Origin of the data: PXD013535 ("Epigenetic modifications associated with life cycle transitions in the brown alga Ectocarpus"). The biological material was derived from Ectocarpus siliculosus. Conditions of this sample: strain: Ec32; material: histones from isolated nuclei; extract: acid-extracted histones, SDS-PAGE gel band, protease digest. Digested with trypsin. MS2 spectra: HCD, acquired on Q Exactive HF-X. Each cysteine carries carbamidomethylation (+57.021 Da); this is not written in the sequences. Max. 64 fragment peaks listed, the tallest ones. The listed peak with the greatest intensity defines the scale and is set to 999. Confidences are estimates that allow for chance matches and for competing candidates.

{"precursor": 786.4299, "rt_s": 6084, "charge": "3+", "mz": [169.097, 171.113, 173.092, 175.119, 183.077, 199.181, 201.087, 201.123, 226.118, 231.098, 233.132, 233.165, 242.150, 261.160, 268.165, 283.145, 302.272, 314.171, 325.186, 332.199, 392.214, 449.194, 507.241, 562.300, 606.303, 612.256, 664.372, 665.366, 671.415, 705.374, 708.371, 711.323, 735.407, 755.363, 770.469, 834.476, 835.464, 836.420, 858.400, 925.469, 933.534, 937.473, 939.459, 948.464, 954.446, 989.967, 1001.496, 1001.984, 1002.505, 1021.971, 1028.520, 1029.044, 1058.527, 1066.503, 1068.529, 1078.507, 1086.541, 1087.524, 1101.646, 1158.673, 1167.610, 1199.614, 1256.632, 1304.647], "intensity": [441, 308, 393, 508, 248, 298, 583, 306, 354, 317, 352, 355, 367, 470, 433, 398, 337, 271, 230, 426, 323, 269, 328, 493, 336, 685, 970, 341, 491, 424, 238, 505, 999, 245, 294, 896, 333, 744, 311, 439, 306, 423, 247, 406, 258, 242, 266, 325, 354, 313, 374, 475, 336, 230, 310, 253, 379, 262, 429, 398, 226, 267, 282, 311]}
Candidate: LFALEEGGPTALGPAVVAGLSM[+15.9949]LK
Est. probability: 90%
Formula: C107H177N25O32S
Precursor error: -1.4 ppm
Intensity explained: 32%
Bond coverage: 9 of 23
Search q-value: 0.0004
Organism: Ectocarpus siliculosus
Observed mass: 2356.268 Da
Order not fixed by the main ion series: L1-F2, L4-A11, P14-A15, G19-K24
Interpreted peaks:
y6: 664.372
y7 +A: 735.407
y8 +V: 834.476
y9 +V: 933.534
y11 +PA: 1101.646
y12 +G: 1158.673
b2 +LF: 261.160
b3 +A: 332.199
b11: 1086.541
b12 +L: 1199.614
b13 +G: 1256.632
b11-H2O: 1068.529
a2: 233.165
int GPA: 226.118
int ALG: 242.150
int LGP: 268.165
int GPAV: 325.186
Probable co-eluting peptide: EALM[+15.9949]TTVHAM[+15.9949]TATQMVVDGTSK, 3+, precursor 785.37. Ions: b2 201.087, b3 314.171, y4 392.214, y5 507.241, y7 705.374, y8 836.420